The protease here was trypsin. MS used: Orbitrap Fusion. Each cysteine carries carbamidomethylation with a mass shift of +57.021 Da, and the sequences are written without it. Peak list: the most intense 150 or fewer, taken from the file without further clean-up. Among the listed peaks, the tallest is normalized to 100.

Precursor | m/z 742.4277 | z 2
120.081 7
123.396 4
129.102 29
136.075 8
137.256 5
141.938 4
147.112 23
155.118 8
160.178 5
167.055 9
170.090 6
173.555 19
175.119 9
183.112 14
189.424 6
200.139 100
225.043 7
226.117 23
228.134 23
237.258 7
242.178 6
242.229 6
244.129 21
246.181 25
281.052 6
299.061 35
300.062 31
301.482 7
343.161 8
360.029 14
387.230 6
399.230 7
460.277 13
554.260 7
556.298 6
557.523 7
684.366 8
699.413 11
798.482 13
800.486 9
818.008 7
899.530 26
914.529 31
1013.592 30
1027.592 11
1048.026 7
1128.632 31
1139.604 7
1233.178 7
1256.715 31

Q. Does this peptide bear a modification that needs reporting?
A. No reportable modification.

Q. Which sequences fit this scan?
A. NIDKVNVQLDVVK
Estimated confidence: very strong, 99%
Other contenders: none in contention

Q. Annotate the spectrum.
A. y1 (147.112), y2 (246.181), y4 (460.277), y7 (800.486), y8 (914.529), y9 (1013.592), y11 (1256.715), b2 (228.134), b3 (343.161), b6 (684.366), b10 (1139.604), y1-18 (129.102), a2 (200.139), internal DK (244.129)

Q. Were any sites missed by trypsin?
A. n = 1; after K4.